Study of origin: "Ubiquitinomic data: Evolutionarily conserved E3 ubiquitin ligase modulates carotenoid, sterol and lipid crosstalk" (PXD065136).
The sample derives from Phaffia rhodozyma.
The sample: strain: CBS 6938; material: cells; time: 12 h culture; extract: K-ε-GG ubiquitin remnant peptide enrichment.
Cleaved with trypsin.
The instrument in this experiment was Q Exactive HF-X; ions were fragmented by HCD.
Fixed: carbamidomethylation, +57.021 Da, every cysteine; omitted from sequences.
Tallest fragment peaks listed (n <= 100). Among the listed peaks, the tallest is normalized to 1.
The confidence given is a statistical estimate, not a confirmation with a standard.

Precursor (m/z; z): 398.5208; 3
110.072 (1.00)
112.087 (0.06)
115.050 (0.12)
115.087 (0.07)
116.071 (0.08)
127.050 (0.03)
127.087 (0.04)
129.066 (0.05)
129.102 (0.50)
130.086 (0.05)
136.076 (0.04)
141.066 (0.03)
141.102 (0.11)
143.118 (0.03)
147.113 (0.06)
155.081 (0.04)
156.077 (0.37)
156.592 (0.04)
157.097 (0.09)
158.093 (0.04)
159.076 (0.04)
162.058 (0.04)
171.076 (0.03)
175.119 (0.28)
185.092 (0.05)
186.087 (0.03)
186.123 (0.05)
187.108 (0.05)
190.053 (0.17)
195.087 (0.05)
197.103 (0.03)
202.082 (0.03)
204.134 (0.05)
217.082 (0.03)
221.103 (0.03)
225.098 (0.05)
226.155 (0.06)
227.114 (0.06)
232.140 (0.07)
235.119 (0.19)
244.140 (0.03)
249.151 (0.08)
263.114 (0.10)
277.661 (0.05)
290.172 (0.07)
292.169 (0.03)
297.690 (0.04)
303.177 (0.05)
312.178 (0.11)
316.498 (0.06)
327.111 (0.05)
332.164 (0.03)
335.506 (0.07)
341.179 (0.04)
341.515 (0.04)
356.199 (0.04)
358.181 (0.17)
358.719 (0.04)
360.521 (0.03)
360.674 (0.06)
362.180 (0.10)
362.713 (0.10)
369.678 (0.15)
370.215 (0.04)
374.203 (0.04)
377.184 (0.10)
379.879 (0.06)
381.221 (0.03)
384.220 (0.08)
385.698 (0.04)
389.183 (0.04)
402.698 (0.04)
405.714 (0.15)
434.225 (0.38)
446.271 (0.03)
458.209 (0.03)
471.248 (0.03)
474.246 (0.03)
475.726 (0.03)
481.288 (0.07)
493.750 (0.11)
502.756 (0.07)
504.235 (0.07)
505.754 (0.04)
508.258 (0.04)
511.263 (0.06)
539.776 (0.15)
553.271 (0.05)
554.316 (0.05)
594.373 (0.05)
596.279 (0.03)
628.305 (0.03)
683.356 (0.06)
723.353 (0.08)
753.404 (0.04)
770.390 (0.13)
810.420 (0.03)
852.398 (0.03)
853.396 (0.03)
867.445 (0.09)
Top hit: [Acetyl]-M[Oxidation]HPSEK[GG]HR 99%
Formula: C48H76N18O16S
Calculated mass: 1192.5407 Da
Precursor error: -0.1 ppm
Explained intensity: 37%
Cleavages seen: 7 of 7
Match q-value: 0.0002
Source protein: Tpt-domain-containing protein (A0A0F7SHI2)
Protein positions: 1-8
Residues the ladder does not order: none
Peak assignments:
175.119  y1+
312.178  y2+
156.592  y2++
554.316  y3+
277.661  y3++
683.356  y4+
770.390  y5+
385.698  y5++
867.445  y6+
434.225  y6++
502.756  y7++
335.506  y7+++
190.053  b1+
327.111  b2+
158.093  y1-NH3+
377.184  y5-NH3++
493.750  y7-H2O++
263.114  b2-CH4SO+
162.058  a1+
596.279  internal SEK[GG]H
110.072  Imm-H
112.087  Imm-R-NH3